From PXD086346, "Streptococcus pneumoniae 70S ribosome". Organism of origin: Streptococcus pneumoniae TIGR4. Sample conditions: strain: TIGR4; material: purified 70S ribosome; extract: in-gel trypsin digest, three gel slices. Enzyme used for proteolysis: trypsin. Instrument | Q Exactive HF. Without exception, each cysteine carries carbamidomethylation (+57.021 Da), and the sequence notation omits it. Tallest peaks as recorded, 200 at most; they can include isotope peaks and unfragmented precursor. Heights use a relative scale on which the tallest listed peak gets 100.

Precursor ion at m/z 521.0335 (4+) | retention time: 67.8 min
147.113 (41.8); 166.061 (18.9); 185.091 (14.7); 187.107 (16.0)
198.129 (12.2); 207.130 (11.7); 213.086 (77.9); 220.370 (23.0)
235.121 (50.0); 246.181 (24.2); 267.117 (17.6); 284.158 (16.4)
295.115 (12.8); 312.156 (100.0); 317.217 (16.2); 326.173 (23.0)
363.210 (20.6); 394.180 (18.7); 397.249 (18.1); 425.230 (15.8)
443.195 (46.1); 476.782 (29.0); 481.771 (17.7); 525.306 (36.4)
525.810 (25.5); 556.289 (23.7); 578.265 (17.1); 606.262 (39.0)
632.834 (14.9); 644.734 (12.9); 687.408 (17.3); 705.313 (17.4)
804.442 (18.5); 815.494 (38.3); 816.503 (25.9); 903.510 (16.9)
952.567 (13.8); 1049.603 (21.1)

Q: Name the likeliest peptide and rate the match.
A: IPDVMYVVDPHKEQIAVK
How sure: high, 99%
Other candidates: none

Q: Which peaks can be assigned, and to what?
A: 147.113 is y1, 246.181 is y2, 317.217 is y3, 687.408 is y6, 815.494 is y7, 952.567 is y8, 476.782 is y8++, 1049.603 is y9, 525.306 is y9++, 326.173 is b3, 556.289 is b5, 312.156 is internal-PDV, 394.180 is internal-VMY, 443.195 is internal-PDVM, 606.262 is internal-PDVMY, 525.810 is y9++ iso1, 816.503 is y7 iso1

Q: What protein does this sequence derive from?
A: Small ribosomal subunit protein uS2 (rpsB, Q97N56), residues 157 to 174.

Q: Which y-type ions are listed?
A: y1, y2, y3, y6, y7, y8 and y9.